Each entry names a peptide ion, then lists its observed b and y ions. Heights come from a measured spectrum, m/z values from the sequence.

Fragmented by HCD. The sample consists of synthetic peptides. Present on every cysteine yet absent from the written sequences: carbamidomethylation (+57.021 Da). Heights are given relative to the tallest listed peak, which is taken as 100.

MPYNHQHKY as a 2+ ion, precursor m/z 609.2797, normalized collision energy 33
229.101,8 b2
310.176,29 y2
392.164,14 b3
447.235,15 y3
495.233,20 y7^2+
518.743,36 b8^2+
543.759,100 y8^2+
643.266,9 b5
712.353,18 y5
771.324,19 b6
826.395,20 y6
908.383,13 b7
989.459,28 y7
1086.512,26 y8

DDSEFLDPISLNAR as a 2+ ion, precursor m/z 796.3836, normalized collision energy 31
175.119,3 y1
231.061,9 b2
246.156,1 y2
318.093,7 b3
360.199,5 y3
385.730,2 y7^2+
447.136,11 b4
473.283,3 y4
560.315,11 y5
594.204,7 b5
673.399,3 y6
707.288,3 b6
770.452,100 y7
822.315,1 b7
885.479,41 y8
998.563,25 y9
1145.631,16 y10
1274.674,2 y11

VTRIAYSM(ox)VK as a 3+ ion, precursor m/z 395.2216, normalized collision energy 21
201.123,1 b2
271.176,3 b5^2+
322.160,3 y5^2+
357.224,1 b3
393.217,1 y3
470.309,2 b4
480.249,12 y4
492.271,12 y8^2+
541.346,9 b5
542.795,100 y9^2+
643.312,11 y5
714.349,2 y6

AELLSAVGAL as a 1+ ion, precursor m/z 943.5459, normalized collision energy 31
132.102,6 y1
201.087,38 b2
203.139,7 y2
260.160,10 y3
314.171,100 b3
359.229,9 y4
427.255,21 b4
514.287,19 b5
585.324,41 b6
684.393,14 b7
741.414,11 b8
812.451,6 b9